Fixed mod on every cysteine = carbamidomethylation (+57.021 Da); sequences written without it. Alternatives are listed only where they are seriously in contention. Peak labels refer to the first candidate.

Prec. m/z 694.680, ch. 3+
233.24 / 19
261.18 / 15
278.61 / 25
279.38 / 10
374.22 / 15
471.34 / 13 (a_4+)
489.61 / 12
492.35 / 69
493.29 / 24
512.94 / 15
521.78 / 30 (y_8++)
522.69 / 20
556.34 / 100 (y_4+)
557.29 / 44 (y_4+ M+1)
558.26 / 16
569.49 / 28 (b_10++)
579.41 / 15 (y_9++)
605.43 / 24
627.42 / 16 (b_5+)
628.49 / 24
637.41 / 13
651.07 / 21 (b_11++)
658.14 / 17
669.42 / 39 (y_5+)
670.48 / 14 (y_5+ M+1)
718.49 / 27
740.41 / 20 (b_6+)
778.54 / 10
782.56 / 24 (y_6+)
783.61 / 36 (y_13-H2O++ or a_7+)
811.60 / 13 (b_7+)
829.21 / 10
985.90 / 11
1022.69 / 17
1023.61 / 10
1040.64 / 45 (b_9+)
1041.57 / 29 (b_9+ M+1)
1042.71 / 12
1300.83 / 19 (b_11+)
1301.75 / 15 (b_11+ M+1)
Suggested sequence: FDVHQLANDPYLLPHM[+15.9949]R (near certain, 98%)
PTMs: oxidation on M16
Bond coverage: 9 of 16
Species: Homo sapiens
Measured neutral mass: 2081.018 Da
Order not shown by the fragments: F1-Q5, P14-R17

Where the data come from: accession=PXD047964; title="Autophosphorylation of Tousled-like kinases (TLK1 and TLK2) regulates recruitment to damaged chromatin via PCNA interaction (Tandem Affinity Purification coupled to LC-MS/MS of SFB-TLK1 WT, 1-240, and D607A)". The sample was prepared from Homo sapiens. Conditions of this sample: strain: HEK293T; material: cells; treatment: tandem affinity purification with SFB-TLK1 bait; extract: streptavidin and S-protein affinity purified complexes. The protease used was trypsin. The measurements were made on Orbitrap Fusion Lumos. The fragment scans are low resolution (about ±0.5 m/z).